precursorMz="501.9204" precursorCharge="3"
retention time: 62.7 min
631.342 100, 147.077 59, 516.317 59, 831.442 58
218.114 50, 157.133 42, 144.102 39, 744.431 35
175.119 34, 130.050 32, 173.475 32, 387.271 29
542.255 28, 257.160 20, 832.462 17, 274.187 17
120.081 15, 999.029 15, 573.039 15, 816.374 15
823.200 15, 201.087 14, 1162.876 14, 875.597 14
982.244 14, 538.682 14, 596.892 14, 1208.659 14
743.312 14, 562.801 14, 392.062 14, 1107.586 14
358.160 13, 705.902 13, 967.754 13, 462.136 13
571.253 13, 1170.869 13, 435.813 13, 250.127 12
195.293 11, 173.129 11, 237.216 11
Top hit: ALENNMSLDEIVR (near certain, 98%)
Mods: none | Calculated monoisotopic mass: 1502.7399 Da | Cleavages seen: 8 of 12 | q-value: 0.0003 | Observed mass: 1502.739 Da
Explained peaks:
175.119,y1
274.187,y2
387.271,y3
516.317,y4
631.342,y5
744.431,y6
831.442,y7
542.255,b5
257.160,y2-NH3
743.312,b7-NH3
157.133,a2
358.160,int. LDE

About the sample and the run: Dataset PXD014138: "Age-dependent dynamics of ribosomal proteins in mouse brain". organism=Mus musculus. Conditions of this sample: strain: CD-1 IGS. The digest was prepared with trypsin. Recorded on Orbitrap Fusion.